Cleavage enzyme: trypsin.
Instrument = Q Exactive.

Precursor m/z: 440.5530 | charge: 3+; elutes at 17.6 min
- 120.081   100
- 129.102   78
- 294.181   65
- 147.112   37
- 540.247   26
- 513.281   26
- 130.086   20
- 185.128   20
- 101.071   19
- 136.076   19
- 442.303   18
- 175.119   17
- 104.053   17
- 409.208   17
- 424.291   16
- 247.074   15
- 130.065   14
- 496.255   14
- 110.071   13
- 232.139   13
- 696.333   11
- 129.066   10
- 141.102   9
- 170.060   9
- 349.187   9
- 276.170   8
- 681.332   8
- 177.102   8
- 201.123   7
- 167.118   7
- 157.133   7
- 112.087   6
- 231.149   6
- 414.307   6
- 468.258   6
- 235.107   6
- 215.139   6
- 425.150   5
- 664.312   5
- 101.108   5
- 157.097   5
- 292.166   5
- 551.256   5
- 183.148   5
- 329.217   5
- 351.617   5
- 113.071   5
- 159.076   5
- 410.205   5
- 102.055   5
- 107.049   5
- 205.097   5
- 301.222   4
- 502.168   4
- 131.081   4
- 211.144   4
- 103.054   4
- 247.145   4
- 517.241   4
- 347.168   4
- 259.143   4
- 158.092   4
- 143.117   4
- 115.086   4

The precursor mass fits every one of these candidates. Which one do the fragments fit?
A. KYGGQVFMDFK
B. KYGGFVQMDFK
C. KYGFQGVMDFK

(C)
Matched fragment ions of the b and y series: 6 for A, 6 for B and 9 for C.

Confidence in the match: confident, 99%
What each peak is:
147.112  y1
294.181  y2
409.208  y3
540.247  y4
696.333  y6
292.166  b2
349.187  b3
496.255  b4
681.332  b6
129.102  y1-H2O
130.086  y1-NH3
276.170  y2-H2O
664.312  b6-NH3
101.108  a1
468.258  a4
157.097  int GV
177.102  int GF-CO
205.097  int GF
247.074  int MD
101.071  imm(Q)
104.053  imm(M)
120.081  imm(F)
136.076  imm(Y)